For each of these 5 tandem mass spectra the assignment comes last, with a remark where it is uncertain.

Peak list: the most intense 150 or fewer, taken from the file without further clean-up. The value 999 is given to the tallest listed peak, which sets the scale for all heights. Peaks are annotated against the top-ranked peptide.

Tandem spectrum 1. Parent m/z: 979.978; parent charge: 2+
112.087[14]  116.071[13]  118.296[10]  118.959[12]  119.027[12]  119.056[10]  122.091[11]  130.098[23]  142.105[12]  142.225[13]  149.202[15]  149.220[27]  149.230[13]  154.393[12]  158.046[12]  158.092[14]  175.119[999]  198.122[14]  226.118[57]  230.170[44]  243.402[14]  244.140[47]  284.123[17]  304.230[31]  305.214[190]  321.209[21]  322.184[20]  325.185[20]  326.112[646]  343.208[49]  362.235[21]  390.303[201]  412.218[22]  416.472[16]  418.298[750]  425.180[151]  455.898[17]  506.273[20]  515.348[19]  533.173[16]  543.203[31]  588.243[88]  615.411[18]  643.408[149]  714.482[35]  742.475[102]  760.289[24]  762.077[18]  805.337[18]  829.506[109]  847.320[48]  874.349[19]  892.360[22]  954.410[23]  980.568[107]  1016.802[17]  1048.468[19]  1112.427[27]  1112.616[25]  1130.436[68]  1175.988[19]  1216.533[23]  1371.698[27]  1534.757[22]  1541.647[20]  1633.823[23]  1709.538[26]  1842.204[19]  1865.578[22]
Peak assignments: 175.119 is y1+, 326.112 is y2+, 425.180 is y3+, 588.243 is y4+, 760.289 is y6+, 847.320 is y7+, 1130.436 is y10+, 1541.647 is y14+, 418.298 is b1+, 515.348 is b2+, 643.408 is b3+, 742.475 is b4+, 829.506 is b5+, 1112.616 is b8+, 1371.698 is b11+, 1534.757 is b12+, 1633.823 is b13+, 158.092 is y1-NH3+, 1112.427 is y10-H2O+, 390.303 is a1+, 615.411 is a3+, 714.482 is a4+, 198.122 is int PQ-CO, 226.118 is int PQ, 284.123 is int PAD, 325.185 is int PQV, 412.218 is int PQVS, 543.203 is int PADSGD, 112.087 is imm(R-NH3), 305.214 is tag ion
What it could be:
1) [+304.2071]-LPQVSPADSGDYVC[+47.9847]R	0.40
2) something unlisted	0.60

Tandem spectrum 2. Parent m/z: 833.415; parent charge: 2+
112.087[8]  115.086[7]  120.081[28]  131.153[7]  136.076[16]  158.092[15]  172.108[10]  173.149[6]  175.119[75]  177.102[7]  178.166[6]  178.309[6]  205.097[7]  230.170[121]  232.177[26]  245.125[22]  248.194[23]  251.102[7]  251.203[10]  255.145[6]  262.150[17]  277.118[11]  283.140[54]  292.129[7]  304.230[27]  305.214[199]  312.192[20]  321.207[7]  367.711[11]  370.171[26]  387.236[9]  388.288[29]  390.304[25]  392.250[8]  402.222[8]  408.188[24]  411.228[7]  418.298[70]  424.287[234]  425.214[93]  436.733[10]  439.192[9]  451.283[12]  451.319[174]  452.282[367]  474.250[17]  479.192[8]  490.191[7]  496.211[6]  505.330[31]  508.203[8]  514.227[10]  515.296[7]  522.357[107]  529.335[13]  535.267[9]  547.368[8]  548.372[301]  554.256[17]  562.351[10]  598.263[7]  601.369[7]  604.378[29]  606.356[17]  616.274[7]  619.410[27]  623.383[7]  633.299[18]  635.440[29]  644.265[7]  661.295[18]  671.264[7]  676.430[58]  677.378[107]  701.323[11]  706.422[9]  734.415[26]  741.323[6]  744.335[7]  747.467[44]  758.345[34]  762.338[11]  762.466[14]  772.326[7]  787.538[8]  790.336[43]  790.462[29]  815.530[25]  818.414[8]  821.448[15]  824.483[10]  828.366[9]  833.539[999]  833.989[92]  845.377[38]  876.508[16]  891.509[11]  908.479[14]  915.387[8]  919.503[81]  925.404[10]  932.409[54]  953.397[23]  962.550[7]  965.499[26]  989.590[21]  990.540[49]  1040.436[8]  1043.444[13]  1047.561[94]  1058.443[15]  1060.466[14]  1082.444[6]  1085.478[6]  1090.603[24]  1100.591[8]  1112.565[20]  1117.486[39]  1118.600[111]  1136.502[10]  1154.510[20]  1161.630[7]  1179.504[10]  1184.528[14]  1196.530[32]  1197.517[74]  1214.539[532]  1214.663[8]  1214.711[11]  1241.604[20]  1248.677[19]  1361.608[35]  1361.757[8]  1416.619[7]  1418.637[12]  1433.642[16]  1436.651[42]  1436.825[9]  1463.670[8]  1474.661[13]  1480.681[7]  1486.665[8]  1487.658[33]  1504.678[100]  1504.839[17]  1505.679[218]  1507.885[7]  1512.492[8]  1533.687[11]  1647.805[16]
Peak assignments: 175.119 is y1+, 262.150 is y2+, 425.214 is y3+, 554.256 is y4+, 701.323 is y5+, 758.345 is y6+, 845.377 is y7+, 932.409 is y8+, 1060.466 is y9+, 1117.486 is y10+, 1214.539 is y11+, 452.282 is b1+, 606.356 is b3+, 734.415 is b4+, 821.448 is b5+, 908.479 is b6+, 965.499 is b7+, 1112.565 is b8+, 1241.604 is b9+, 158.092 is y1-NH3+, 245.125 is y2-NH3+, 408.188 is y3-NH3+, 741.323 is y6-NH3+, 915.387 is y8-NH3+, 1043.444 is y9-NH3+, 1196.530 is y11-H2O+, 1197.517 is y11-NH3+, 424.287 is a1+, 706.422 is a4+, 283.140 is int PGQ, 292.129 is int SGF, 370.171 is int PGQS, 514.227 is int PGQSSG, 112.087 is imm(R-NH3), 120.081 is imm(F), 136.076 is imm(Y), 305.214 is tag ion
What it could be:
1) [TMTpro]-FPGQSSGFEYSR	0.99
Specificity: one end was not made by the enzyme

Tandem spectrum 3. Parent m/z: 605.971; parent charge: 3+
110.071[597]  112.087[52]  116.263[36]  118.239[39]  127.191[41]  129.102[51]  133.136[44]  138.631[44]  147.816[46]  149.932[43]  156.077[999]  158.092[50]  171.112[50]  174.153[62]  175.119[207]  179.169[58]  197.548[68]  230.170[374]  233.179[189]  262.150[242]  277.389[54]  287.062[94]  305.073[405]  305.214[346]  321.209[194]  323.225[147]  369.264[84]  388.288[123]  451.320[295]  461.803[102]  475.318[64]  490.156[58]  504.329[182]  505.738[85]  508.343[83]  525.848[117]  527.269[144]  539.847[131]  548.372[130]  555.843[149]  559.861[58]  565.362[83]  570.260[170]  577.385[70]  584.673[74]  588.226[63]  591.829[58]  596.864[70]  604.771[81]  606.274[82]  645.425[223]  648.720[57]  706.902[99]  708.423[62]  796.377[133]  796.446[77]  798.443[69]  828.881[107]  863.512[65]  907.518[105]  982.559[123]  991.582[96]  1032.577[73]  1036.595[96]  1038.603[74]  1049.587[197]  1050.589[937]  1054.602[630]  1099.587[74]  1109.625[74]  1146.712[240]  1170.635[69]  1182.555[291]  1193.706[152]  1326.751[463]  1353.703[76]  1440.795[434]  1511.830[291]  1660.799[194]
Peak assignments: 156.077 is y1+, 305.073 is y2+, 490.156 is y4+, 369.264 is b1++, 461.803 is b3++, 555.843 is b5++, 1326.751 is b7+, 1440.795 is b8+, 1511.830 is b9+, 287.062 is y2-H2O+, 1193.706 is b6-H2O+, 110.071 is imm(H), 305.214 is tag ion
What it could be:
1) [+304.2071]-K[+304.2071]QGSTTDNAC[+45.9877]H	0.65
2) something unlisted	0.35

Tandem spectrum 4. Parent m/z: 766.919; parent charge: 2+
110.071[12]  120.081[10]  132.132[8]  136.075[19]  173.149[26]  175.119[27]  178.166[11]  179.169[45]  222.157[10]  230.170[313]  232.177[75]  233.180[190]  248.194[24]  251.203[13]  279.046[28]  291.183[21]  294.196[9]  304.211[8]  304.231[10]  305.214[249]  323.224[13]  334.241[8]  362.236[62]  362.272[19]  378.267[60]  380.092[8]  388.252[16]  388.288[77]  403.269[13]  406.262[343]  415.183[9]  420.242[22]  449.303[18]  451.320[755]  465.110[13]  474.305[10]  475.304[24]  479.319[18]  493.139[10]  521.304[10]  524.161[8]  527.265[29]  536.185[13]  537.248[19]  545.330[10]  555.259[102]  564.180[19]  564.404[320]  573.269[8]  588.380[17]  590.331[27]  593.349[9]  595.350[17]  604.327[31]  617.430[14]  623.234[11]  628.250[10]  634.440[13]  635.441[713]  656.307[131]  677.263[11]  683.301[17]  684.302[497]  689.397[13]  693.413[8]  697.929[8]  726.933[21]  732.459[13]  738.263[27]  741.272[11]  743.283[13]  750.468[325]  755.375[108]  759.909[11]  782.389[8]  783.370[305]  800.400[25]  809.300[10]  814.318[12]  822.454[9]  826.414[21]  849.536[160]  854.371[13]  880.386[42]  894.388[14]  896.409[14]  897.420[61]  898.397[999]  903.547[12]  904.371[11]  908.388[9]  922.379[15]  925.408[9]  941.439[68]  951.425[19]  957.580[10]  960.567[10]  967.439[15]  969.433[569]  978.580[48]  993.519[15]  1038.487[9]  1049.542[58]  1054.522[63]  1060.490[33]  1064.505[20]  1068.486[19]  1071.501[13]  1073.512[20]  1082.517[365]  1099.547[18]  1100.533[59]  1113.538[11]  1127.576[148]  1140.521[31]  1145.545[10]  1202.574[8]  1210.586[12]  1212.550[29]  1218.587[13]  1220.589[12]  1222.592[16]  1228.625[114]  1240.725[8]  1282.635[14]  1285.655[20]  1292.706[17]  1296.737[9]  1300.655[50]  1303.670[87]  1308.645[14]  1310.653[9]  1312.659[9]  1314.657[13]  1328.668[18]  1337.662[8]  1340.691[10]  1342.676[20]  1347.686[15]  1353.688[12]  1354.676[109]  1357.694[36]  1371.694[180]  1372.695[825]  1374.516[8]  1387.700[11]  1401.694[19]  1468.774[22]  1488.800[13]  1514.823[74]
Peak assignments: 451.320 is y1+, 564.404 is y2+, 635.441 is y3+, 750.468 is y4+, 849.536 is y5+, 978.580 is y6+, 1127.576 is y7+, 406.262 is b1+, 555.259 is b2+, 684.302 is b3+, 783.370 is b4+, 898.397 is b5+, 969.433 is b6+, 1082.517 is b7+, 617.430 is y3-H2O+, 732.459 is y4-H2O+, 960.567 is y6-H2O+, 537.248 is b2-H2O+, 880.386 is b5-H2O+, 951.425 is b6-H2O+, 1064.505 is b7-H2O+, 378.267 is a1+, 527.265 is a2+, 656.307 is a3+, 755.375 is a4+, 941.439 is a6+, 1054.522 is a7+, 279.046 is int C[+45.9877]E, 415.183 is int EVDA, 493.139 is int C[+45.9877]EVD, 305.214 is tag ion
What it could be:
1) [+304.2071]-TC[+45.9877]EVDALK[+304.2071]	0.90

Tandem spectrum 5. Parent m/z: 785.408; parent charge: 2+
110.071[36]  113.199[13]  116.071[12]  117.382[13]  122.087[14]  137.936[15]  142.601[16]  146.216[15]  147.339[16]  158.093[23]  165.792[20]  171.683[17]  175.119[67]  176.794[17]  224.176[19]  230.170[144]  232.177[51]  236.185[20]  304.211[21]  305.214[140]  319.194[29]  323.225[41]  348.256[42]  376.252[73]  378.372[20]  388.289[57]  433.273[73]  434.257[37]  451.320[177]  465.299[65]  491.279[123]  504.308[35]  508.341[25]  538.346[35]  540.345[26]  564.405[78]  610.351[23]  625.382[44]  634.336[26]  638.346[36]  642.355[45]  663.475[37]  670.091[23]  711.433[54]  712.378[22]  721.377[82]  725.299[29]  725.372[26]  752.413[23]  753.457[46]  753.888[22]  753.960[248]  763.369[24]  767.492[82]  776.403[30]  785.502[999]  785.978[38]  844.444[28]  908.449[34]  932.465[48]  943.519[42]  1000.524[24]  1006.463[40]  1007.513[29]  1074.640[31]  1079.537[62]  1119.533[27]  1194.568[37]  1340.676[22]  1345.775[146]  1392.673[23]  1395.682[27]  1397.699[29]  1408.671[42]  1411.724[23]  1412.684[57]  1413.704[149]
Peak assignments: 451.320 is y1+, 538.346 is y2+, 625.382 is y3+, 932.465 is y6+, 1079.537 is y7+, 1194.568 is y8+, 376.252 is b1+, 491.279 is b2+, 638.346 is b3+, 725.372 is b4+, 348.256 is a1+, 610.351 is a3+, 776.403 is precursor-H2O++, 305.214 is tag ion
What it could be:
1) [TMTpro]-ADFSGM[Dioxidation]SSK[TMTpro]	0.90

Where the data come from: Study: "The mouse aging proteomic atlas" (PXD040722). Sample species: Mus musculus. Enzyme used for proteolysis: trypsin. Instrument | Orbitrap Fusion Lumos.